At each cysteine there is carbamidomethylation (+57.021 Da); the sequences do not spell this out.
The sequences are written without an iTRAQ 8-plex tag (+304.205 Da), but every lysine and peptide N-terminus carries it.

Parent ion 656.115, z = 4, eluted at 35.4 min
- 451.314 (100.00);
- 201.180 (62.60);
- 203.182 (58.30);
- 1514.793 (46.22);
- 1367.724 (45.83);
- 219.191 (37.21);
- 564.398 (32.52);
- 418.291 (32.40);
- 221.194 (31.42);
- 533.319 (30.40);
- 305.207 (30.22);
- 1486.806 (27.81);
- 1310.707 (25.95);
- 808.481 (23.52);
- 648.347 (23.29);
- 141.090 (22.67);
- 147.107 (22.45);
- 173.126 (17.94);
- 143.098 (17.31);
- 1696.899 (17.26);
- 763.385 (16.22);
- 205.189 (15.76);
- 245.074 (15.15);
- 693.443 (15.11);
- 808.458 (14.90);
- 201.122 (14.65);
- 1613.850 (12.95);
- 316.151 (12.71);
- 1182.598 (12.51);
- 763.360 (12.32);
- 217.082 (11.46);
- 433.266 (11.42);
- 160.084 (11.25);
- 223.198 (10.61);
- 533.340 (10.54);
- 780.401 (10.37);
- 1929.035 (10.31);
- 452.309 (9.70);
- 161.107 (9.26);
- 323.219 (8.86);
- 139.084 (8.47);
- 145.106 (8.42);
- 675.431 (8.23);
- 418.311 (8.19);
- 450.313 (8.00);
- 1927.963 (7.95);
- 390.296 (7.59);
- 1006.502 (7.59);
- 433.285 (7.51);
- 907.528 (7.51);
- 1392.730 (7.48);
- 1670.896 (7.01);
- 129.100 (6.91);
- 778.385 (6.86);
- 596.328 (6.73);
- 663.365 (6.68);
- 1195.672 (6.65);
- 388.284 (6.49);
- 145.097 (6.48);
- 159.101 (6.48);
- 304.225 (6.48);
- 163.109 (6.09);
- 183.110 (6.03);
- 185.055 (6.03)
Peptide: IDDDKDGFVTVDELK, probability 99%
Elemental formula: C95[13C]21H189N26[15N]3O38
Theoretical neutral mass: 2620.4364 Da
Matched intensity: 49%
Protein's organism: Mus musculus
Observed mass: 2620.431 Da
Order not shown by the fragments: none
Annotated peaks: 173.13 int VT-CO; 183.11 int VT-H2O; 201.12 int VT; 217.08 int DE-CO; 245.07 int DE; 316.15 int TVD; 390.30 a1; 418.29 b1; 451.31 y1; 533.32 b2; 564.40 y2; 648.35 b3; 675.43 y3-H2O; 693.44 y3; 763.39 b4; 778.39 int DDDK; 808.48 y4; 907.53 y5; 1195.67 b5; 1310.71 b6; 1367.72 b7; 1514.79 b8; 1613.85 b9; 1696.90 b10-H2O; 1929.04 b12

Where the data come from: The biological material was derived from Mus musculus. Experimental condition: material: cultured fibroblast cells; time: 24 h treatment; medium: DMEM with 10% fetal bovine serum; mixed in run: normal NIH-3T3 and Ras-transformed NIH-3T3 cells treated with vehicle (DMSO), geldanamycin, PU-H71 or pochoxime A. Cleavage enzyme: trypsin. The instrument in this experiment was TripleTOF 5600.